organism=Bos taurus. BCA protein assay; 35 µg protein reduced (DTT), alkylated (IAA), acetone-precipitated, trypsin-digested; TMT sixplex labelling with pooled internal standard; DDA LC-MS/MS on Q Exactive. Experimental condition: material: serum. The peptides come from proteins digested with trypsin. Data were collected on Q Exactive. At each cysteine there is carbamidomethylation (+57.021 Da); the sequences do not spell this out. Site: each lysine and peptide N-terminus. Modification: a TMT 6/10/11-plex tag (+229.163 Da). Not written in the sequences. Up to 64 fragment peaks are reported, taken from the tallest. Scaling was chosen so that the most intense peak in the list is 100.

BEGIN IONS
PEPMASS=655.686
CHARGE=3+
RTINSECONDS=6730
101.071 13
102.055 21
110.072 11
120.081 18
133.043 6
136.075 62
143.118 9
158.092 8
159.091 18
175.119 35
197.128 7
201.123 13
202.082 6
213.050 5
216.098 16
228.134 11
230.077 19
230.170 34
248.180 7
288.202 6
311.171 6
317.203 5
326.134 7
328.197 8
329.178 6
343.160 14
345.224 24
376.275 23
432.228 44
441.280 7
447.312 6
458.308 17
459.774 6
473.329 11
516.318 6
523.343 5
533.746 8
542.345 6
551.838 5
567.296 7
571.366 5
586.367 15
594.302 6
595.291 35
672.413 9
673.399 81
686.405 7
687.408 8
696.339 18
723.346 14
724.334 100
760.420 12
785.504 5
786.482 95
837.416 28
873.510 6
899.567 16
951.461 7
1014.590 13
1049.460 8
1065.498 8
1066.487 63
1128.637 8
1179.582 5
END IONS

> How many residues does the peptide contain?
Peptide length = 15 residues.

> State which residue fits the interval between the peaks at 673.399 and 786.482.
Here the gap is 113.083, a match for leucine or isoleucine (L/I) with its residue mass of 113.084.

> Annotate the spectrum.
175.119 (y1+ +R), 288.202 (y2+ +I), 345.224 (y3+ +G), 458.308 (y4+ +L), 586.367 (y5+ +Q), 673.399 (y6+ +S), 786.482 (y7+ +L), 899.567 (y8+ +I), 1014.590 (y9+ +D), 1128.637 (y10+ +N), 317.203 (b1+ +S), 432.228 (b2+ +N[+0.9840]), 595.291 (b3+ +Y), 724.334 (b4+ +E), 837.416 (b5+ +L), 951.461 (b6+ +N), 1066.487 (b7+ +D), 1179.582 (b8+ +I), 158.092 (y1-NH3+), 328.197 (y3-NH3+), 441.280 (y4-NH3+), 1049.460 (b7-NH3+), 567.296 (a3+), 696.339 (a4+), 201.123 (int. LS), 202.082 (int. ND-CO), 216.098 (int. SQ), 228.134 (int. LN), 230.077 (int. ND), 343.160 (int. LND), 101.071 (imm. Q), 102.055 (imm. E), 136.075 (imm. Y), 230.170 (whole tag)

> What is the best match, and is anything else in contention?
SN[+0.9840]YELNDILSQLGIR
Match probability: 99%

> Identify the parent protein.
Serpin A3-1 (SERPINA3-1, Q9TTE1), residues 313 to 327; it is shared, with other genes numbering 4.

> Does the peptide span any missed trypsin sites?
It has none.

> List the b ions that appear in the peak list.
b1, b2, b3, b4, b5, b6, b7 and b8.